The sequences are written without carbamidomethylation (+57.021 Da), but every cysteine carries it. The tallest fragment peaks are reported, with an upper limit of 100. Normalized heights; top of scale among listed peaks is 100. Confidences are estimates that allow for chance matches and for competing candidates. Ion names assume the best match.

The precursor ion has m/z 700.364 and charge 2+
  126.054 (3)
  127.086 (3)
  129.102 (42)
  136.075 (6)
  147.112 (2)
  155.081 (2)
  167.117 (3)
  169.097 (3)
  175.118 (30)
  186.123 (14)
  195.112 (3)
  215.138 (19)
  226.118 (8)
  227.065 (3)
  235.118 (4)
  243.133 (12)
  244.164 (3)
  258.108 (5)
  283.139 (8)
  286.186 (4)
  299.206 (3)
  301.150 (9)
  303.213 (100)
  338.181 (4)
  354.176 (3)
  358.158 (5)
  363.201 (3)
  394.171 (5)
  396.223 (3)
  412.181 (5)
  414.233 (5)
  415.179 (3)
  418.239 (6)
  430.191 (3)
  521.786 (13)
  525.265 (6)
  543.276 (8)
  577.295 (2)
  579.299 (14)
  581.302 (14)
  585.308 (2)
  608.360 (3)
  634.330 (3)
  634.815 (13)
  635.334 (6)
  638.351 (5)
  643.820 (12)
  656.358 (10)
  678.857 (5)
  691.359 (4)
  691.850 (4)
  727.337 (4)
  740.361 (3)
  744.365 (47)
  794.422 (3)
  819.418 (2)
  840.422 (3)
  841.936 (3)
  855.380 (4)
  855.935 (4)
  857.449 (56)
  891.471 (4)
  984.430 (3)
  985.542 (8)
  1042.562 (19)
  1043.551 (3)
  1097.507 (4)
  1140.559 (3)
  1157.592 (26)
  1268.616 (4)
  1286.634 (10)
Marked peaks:
m/z 175.118: y1 +R
m/z 303.213: y2 +K
m/z 418.239: y3 +D
m/z 581.302: y4 +Y
m/z 744.365: y5 +Y
m/z 857.449: y6 +L
m/z 985.542: y7 +K
m/z 1042.562: y8 +G
m/z 521.786: y8^2+
m/z 1157.592: y9 +D
m/z 579.299: y9^2+
m/z 1286.634: y10 +E
m/z 643.820: y10^2+
m/z 243.133: b2 +IE
m/z 358.158: b3 +D
m/z 415.179: b4 +G
m/z 543.276: b5 +K
m/z 656.358: b6 +L
m/z 819.418: b7 +Y
m/z 1097.507: b9 +YD
m/z 286.186: y2-NH3
m/z 727.337: y5-NH3
m/z 840.422: y6-NH3
m/z 1140.559: y9-NH3
m/z 1268.616: y10-H2O
m/z 634.815: y10-H2O^2+
m/z 525.265: b5-H2O
m/z 638.351: b6-H2O
m/z 215.138: a2
m/z 691.359: p-H2O^2+
m/z 691.850: p-NH3^2+
m/z 186.123: internal-GK
m/z 299.206: internal-GKL
m/z 301.150: internal-DGK
m/z 414.233: internal-DGKL
m/z 430.191: internal-EDGK
m/z 136.075: Imm-Y
Matches: {"IEDGKLYYDKR": "very high"}
Mods: none | Formula: C63H98N16O20 | Explained intensity: 76% | Cleavages seen: 10 of 10 | Source protein: Sin3 histone deacetylase corepressor complex component SDS3 (SUDS3, Q9H7L9) | Location: 257-267 | Observed mass: 1398.713 Da | Residues the ladder does not order: none

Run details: Species: Homo sapiens. The sample: clinical group: histologically normal; time: fetal; material: testis; extract: basic reversed-phase peptide fractionation; method: basic reversed-phase fractionation, LTQ Orbitrap Elite; fraction: 28. Digestion of the proteins employed trypsin. Acquired with HCD fragmentation.